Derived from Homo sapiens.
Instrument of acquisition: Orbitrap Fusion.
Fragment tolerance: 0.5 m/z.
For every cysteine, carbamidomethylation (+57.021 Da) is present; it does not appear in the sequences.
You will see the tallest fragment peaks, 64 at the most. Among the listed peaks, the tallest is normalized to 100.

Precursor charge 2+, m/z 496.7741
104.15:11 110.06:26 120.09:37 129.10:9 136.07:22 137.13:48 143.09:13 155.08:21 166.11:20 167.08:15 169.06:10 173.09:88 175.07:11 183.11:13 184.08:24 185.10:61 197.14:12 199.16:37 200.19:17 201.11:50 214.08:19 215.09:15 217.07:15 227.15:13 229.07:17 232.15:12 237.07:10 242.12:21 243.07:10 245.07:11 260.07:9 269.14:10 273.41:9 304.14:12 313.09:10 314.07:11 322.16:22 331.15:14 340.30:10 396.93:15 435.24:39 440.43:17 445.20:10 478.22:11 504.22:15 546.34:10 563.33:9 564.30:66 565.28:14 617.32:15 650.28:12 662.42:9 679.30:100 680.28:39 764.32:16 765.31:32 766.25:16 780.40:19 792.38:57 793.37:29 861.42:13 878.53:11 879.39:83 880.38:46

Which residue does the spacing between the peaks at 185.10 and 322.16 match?
The difference is 137.06, which corresponds to histidine (H), residue mass 137.06.

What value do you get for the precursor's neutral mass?
Applying (m/z − 1.00728) × 2 yields 991.534 Da.

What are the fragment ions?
[(185.10, "y1 +R(+10)"), (322.16, "y2 +H"), (435.24, "y3 +L"), (564.30, "y4 +E"), (679.30, "y5 +D"), (340.30, "y5++"), (792.38, "y6 +L"), (396.93, "y6++"), (879.39, "y7 +S"), (440.43, "y7++"), (201.11, "b2 +LS"), (314.07, "b3 +L"), (304.14, "y2-H2O"), (861.42, "y7-H2O"), (183.11, "b2-H2O"), (173.09, "a2"), (110.06, "immonium H"), (565.28, "y4 isotope"), (680.28, "y5 isotope"), (793.37, "y6 isotope"), (880.38, "y7 isotope")]

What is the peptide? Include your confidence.
1) LSLDELHR(+10)	secure, 99%

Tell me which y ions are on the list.
y1, y2, y3, y4, y5, y6 and y7.